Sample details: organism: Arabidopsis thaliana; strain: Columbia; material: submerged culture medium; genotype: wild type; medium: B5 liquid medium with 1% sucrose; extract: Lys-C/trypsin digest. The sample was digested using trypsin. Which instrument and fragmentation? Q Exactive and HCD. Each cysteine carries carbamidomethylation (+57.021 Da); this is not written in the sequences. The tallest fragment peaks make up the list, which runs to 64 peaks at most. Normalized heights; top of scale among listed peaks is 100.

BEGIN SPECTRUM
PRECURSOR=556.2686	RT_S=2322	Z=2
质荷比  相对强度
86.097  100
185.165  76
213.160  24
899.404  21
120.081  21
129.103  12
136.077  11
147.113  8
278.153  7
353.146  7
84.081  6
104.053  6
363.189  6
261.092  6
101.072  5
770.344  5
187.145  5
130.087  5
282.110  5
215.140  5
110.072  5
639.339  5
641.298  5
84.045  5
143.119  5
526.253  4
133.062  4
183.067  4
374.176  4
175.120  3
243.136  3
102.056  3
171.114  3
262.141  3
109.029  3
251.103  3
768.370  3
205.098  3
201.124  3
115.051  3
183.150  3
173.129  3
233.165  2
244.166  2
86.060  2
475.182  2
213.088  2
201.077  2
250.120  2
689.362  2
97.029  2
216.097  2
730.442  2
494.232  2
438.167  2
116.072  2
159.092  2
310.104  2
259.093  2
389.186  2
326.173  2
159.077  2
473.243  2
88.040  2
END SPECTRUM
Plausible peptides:
  VLEEFSEMK [99%]
Mods: none
Formula: C49H78N10O17S
Calculated monoisotopic mass: 1110.5267 Da
Matched intensity: 65%
Backbone bonds with an ion: 6 of 8
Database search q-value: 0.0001
Neutral mass: 1110.523 Da
Order not shown by the fragments: V1-L2, S6-E7
Ion assignments: 84.045 [imm E-H2O], 84.081 [imm K-NH3], 86.097 [imm L/I], 102.056 [imm E], 104.053 [imm M], 120.081 [imm F], 129.103 [y1-H2O], 130.087 [y1-NH3], 147.113 [y1], 185.165 [a2], 213.160 [b2], 215.140 [int. LE-CO], 243.136 [int. LE], 259.093 [int. EE], 261.092 [int. EM], 278.153 [y2], 389.186 [y3-H2O], 494.232 [y4], 641.298 [y5], 770.344 [y6]
Another precursor seems to contribute: IVMELYTDK, charge 2, m/z 556.29; its peaks: 262.141 [y2], 363.189 [y3], 473.243 [b4], 526.253 [y4], 639.339 [y5]